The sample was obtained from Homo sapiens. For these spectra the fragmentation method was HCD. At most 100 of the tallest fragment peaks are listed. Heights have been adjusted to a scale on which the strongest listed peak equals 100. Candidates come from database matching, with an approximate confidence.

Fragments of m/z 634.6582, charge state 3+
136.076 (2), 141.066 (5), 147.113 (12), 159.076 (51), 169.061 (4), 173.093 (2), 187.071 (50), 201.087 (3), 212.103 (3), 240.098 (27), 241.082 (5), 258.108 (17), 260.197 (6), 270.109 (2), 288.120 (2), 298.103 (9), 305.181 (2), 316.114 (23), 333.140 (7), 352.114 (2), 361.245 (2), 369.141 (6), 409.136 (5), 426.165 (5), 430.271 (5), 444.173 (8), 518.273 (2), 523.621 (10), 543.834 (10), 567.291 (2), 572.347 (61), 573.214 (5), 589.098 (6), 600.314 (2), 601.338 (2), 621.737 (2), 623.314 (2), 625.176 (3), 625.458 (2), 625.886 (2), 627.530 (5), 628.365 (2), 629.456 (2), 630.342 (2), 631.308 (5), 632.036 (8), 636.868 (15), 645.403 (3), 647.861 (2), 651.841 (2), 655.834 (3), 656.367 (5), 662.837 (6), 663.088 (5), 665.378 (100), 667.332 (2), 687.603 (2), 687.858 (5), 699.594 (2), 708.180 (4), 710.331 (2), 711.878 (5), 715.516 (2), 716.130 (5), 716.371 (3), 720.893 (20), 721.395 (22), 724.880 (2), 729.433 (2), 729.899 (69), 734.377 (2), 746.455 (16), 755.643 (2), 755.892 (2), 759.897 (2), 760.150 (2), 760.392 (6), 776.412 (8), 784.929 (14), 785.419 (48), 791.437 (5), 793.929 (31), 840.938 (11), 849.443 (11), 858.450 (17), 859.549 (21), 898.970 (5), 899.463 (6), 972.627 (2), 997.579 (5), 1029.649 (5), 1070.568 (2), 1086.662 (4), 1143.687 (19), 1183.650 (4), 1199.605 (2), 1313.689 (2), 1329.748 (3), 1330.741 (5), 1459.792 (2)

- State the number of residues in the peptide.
  Number of residues: 18.

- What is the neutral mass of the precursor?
  Evaluating 3 × (m/z − 1.00728) gives 1900.953 Da.

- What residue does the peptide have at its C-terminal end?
  Residue: lysine (K).

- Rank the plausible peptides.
  - DAEQEGEGGGIITRQTLK	99%

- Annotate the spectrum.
  y1 (147.113), a2 (159.076), b2-18 (169.061), internal AE-28 (173.093), b2 (187.071), internal AE (201.087), internal EQ-18 (240.098), internal EQ (258.108), y2 (260.197), a3 (288.120), b3-18 (298.103), b3 (316.114), y3 (361.245), b4-18 (426.165), y7^2+ (430.271), b4 (444.173), y10^2+ (543.834), y11^2+ (572.347), b5 (573.214), y12^2+ (636.868), y5 (645.403), y13-18^2+ (656.367), y13^2+ (665.378), y14-18^2+ (720.893), y14-18^2+ M+1 (721.395), y6-17 (729.433), y14^2+ (729.899), y6 (746.455), y15-18^2+ (784.929), y15-17^2+ (785.419), y15^2+ (793.929), y16-18^2+ (849.443), y16^2+ (858.450), y8 (972.627), y9 (1029.649), y10 (1086.662), y11 (1143.687), y13 (1329.748)

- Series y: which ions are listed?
  y1, y2, y3, y5, y6, y7, y8, y9, y10, y11, y12, y13, y14, y15 and y16.

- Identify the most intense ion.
  You are looking at y13^2+ at m/z 665.378, which corresponds to the last 13 residues (GEGGGIITRQTLK), charge 2+.

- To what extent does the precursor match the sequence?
  Error +2.0 ppm vs. calculated m/z 634.6570.

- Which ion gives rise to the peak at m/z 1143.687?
  m/z 1143.687 = y11; the last 11 residues (GGGIITRQTLK), charge 1+.